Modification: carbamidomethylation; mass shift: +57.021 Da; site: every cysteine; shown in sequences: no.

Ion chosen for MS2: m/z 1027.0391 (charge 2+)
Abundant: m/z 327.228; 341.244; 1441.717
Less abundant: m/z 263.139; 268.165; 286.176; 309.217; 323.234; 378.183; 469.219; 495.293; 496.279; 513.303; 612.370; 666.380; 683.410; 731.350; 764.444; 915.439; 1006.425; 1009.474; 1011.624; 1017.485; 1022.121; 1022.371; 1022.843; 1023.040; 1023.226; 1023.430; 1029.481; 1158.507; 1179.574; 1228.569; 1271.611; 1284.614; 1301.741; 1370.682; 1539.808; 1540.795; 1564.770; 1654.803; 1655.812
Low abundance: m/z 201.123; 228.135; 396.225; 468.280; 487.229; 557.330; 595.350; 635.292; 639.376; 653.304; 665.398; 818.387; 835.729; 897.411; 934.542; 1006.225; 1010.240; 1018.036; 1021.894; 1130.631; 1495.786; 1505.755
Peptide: VSVLNVAVLENPSPFHSPF
Match confidence: 99%
Precursor mass error: -2.1 ppm
Matched intensity: 39%
Bonds covered: 13 of 18
From protein: Histone chaperone ASF1B (ASF1B, Q9NVP2)
Protein positions: 4-22
Organism: Homo sapiens
Order taken from the database: V1-V3, P14-F15, H16-S17, P18-F19
Ion assignments: 263.139 is y2; 487.229 is y4; 731.350 is y6; 818.387 is y7; 915.439 is y8; 1029.481 is y9; 1158.507 is y10; 1271.611 is y11; 1370.682 is y12; 1441.717 is y13; 1540.795 is y14; 1654.803 is y15; 286.176 is b3; 513.303 is b5; 612.370 is b6; 683.410 is b7; 469.219 is y4-H2O; 897.411 is y8-H2O; 268.165 is b3-H2O; 495.293 is b5-H2O; 496.279 is b5-NH3; 595.350 is b6-NH3; 665.398 is b7-H2O; 666.380 is b7-NH3; 1018.036 is parent-H2O++; 653.304 is int. PSPFHS; 1655.812 is y15 13C

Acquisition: The material is from Homo sapiens. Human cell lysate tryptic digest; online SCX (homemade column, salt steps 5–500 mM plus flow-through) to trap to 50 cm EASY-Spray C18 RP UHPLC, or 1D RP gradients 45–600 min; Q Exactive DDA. Sample conditions: material: cell lysate tryptic digest; method: 1D RP UHPLC-MS/MS, 600 min gradient. Fragmentation | HCD.